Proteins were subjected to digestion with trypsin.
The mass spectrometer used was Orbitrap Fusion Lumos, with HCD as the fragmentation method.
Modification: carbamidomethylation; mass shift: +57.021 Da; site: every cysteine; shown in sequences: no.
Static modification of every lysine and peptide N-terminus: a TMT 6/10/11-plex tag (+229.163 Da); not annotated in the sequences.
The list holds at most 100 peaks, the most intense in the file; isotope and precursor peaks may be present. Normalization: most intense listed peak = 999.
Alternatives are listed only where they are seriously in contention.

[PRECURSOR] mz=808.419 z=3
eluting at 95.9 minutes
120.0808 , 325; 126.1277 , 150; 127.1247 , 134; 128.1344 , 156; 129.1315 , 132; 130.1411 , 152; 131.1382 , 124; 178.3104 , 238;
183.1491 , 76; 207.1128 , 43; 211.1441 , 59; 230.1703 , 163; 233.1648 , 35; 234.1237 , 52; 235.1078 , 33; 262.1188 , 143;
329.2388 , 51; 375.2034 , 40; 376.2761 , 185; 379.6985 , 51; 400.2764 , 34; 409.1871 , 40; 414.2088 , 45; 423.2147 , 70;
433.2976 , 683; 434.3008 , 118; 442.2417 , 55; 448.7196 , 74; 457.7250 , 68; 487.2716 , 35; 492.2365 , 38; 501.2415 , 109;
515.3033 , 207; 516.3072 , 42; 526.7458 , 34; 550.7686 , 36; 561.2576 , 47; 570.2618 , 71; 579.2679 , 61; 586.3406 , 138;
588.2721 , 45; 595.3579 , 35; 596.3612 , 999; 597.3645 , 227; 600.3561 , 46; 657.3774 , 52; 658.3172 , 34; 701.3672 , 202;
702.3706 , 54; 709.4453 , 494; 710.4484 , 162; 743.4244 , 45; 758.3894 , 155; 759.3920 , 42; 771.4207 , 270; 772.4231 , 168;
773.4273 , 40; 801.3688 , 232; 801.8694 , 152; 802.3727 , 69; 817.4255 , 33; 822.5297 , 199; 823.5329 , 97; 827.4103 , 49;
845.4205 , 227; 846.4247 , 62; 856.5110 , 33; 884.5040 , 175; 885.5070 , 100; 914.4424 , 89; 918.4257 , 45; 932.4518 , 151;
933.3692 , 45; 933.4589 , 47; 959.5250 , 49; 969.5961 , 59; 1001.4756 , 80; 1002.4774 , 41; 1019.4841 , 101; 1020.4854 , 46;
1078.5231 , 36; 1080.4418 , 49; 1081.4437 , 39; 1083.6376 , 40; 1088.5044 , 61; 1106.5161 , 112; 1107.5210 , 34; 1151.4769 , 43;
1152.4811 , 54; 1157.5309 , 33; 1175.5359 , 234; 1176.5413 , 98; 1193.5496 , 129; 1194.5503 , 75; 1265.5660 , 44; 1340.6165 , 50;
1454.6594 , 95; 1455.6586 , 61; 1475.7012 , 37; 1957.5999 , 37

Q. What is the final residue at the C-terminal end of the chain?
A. Lysine (K)

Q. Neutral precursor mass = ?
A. Computed: 2422.235 Da. Method: (m/z − 1.00728) × 3.

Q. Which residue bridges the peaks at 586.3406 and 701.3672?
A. Gap: 115.0266 | Match: asparagine (N) with deamidation | Residue mass: 115.0269

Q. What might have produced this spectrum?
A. VADAN(deam)GSSSSSFNFLIYGK (secure, 99%)

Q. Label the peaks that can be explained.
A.
376.2761,y_1
433.2976,y_2
596.3612,y_3
709.4453,y_4
822.5297,y_5
969.5961,y_6
1083.6376,y_7
329.2388,b_1
400.2764,b_2
515.3033,b_3
586.3406,b_4
701.3672,b_5
758.3894,b_6
845.4205,b_7
932.4518,b_8
1019.4841,b_9
1106.5161,b_10
1193.5496,b_11
1340.6165,b_12
1454.6594,b_13
827.4103,b_7-H2O
914.4424,b_8-H2O
1001.4756,b_9-H2O
1088.5044,b_10-H2O
1175.5359,b_11-H2O
817.4255,a_7
1078.5231,a_10
207.1128,internal SF-CO
234.1237,internal FN-CO
235.1078,internal SF
262.1188,internal FN
375.2034,internal NFL
409.1871,internal FNF
120.0808,F immonium
230.1703,whole tag
126.1277,reporter ion
127.1247,reporter ion
128.1344,reporter ion
129.1315,reporter ion
130.1411,reporter ion
131.1382,reporter ion
434.3008,y_2 M+1
516.3072,b_3 M+1
597.3645,y_3 M+1
702.3706,b_5 M+1
710.4484,y_4 M+1
759.3920,b_6 M+1
823.5329,y_5 M+1
846.4247,b_7 M+1
933.4589,b_8 M+1
1002.4774,b_9-H2O M+1
1020.4854,b_9 M+1
1107.5210,b_10 M+1
1176.5413,b_11-H2O M+1
1194.5503,b_11 M+1
1455.6586,b_13 M+1